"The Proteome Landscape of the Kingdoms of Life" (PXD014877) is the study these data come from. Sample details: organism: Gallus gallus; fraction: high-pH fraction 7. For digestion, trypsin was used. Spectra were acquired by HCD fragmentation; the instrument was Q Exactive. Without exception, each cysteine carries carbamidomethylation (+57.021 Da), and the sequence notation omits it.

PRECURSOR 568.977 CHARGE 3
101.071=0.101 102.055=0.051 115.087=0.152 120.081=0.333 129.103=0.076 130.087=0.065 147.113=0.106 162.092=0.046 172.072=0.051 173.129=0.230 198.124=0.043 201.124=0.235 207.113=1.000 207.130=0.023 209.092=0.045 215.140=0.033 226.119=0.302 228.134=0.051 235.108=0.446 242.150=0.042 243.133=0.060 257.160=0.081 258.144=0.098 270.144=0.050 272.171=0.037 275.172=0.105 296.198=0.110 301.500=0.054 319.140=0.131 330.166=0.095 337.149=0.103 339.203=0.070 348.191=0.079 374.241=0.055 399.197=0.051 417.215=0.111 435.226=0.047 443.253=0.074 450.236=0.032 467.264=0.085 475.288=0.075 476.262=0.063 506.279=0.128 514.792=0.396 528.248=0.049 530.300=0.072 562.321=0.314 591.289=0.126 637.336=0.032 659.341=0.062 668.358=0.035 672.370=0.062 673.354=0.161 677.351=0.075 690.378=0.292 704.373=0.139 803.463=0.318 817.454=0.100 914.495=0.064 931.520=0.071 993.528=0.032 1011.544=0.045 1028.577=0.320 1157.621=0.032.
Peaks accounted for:
  147.113 y1 +K
  275.172 y2 +Q
  374.241 y3 +V
  475.288 y4 +T
  562.321 y5 +S
  690.378 y6 +Q
  803.463 y7 +L
  931.520 y8 +Q
  1028.577 y9 +P
  514.792 y9(2+)
  1157.621 y10 +E
  235.108 b2 +SF
  348.191 b3 +L
  435.226 b4 +S
  677.351 b6 +LE
  129.103 y1-H2O
  130.087 y1-NH3
  257.160 y2-H2O
  258.144 y2-NH3
  672.370 y6-H2O
  673.354 y6-NH3
  914.495 y8-NH3
  1011.544 y9-NH3
  506.279 y9-NH3(2+)
  417.215 b4-H2O
  530.300 b5-H2O
  659.341 b6-H2O
  207.113 a2
  173.129 int(LS-CO)
  198.124 int(PQ-CO)
  201.124 int(LS)
  215.140 int(LE-CO)
  226.119 int(PQ)
  228.134 int(VQ)
  242.150 int(QL)
  243.133 int(LE)
  330.166 int(SLE)
  339.203 int(PQL)
  443.253 int(LSLE)
  467.264 int(PQLQ)
  101.071 imm(Q)
  102.055 imm(E)
  120.081 imm(F)
Possible peptides:
- SFLSLEPQLQSTVQK (prob. 99%)
Modifications: none; Calculated monoisotopic mass: 1703.9094 Da; Share of listed intensity explained: 82%; Cleavages seen: 13 of 14; From protein: Nucleolar protein interacting with the FHA domain of MKI67 (NIFK, A0A8V0ZLX0); Position in protein: 13-27; Species: Gallus gallus; Termini: one end was not made by the enzyme; Residues the ladder does not order: S1-F2